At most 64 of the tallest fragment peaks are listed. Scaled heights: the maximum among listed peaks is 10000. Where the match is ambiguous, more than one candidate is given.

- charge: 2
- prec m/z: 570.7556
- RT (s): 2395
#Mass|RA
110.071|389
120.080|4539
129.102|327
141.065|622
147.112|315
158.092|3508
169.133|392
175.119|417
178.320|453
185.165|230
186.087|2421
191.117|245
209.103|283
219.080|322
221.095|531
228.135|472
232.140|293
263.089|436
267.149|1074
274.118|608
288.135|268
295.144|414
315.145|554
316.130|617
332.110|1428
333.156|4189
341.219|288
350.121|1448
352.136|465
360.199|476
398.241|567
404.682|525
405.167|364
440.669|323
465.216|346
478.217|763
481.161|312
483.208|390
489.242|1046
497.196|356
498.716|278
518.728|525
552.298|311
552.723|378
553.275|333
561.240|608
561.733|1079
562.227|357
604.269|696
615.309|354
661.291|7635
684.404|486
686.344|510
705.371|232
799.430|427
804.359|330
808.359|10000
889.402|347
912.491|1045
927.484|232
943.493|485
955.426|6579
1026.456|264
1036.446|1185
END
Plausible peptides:
- NAFFGDEQGR - 99%
Modifications: none | Intensity explained: 68% | Bonds covered: 9 of 9 | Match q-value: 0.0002 | Neutral mass: 1139.497 Da | Order taken from the database: none
Fragment ions:
F immonium	120.080
a2+	158.092
y1+	175.119
b2+	186.087
y2+	232.140
FF-CO internal	267.149
FF internal	295.144
b3-H2O+	315.145
b3-NH3+	316.130
b3+	333.156
y3+	360.199
y7++	404.682
y8++	478.217
y4+	489.242
y5+	604.269
y6+	661.291
y7+	808.359
y8+	955.426
y9+	1026.456

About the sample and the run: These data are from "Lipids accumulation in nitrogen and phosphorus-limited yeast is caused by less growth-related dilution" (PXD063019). Organisms in this study: Yarrowia lipolytica and Rhodotorula toruloides. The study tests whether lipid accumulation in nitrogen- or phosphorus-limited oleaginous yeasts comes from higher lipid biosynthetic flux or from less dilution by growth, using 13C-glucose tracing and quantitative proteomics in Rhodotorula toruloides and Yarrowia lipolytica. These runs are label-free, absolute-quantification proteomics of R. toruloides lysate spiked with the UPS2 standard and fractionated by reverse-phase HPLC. Recorded for this sample: strain: IFO0880; material: cells; method: label-free data-dependent acquisition, Orbitrap Fusion Lumos. Proteolytic enzyme: trypsin. Fragmented using HCD.